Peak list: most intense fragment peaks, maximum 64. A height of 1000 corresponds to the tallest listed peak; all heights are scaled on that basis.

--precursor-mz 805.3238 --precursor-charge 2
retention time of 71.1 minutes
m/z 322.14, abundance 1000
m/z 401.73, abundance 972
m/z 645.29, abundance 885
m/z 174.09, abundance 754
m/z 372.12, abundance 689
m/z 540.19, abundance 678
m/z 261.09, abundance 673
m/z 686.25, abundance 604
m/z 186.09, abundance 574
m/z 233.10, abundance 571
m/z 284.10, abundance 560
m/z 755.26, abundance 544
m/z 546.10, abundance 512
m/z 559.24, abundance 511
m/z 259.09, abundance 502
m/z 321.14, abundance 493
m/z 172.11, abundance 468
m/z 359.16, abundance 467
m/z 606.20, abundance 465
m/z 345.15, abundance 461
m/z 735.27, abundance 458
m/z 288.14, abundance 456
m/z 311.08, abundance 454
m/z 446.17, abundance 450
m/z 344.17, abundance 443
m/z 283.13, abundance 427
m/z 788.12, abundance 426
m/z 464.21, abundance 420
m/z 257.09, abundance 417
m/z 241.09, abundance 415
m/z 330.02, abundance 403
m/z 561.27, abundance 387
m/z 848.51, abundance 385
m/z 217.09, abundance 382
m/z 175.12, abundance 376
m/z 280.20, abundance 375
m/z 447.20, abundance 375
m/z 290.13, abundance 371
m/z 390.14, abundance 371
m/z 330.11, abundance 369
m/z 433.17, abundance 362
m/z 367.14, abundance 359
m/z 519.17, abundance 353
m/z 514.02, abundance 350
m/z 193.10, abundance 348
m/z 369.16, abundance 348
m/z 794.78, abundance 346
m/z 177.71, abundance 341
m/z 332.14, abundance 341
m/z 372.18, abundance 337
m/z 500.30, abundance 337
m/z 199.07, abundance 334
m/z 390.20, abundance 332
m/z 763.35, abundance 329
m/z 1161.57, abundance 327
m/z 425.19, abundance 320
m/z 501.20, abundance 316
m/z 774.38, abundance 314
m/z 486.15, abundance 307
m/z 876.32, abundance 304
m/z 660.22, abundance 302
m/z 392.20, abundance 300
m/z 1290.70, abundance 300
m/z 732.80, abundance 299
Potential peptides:
1. EEMENANFGFTGYT | 0.90
Modified residues: none
Chemical formula: C70H96N16O26S
Calculated monoisotopic mass: 1608.6402 Da
Error: -4.5 ppm
Share of listed intensity explained: 15%
Bond coverage: 4 of 13
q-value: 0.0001
Peak annotations: 322.14 = y3-H2O+, 645.29 = y6+, 372.12 = b3-H2O+, 686.25 = b6-H2O+, 283.13 = y2+, 390.14 = b3+, 519.17 = b4+

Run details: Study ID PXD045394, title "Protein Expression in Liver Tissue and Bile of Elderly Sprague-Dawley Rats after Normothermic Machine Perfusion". Sample organism: Rattus norvegicus. Recorded for this sample: strain: Sprague-Dawley; material: liver tissue. Peptides were produced with trypsin as the protease. Recorded on impact II.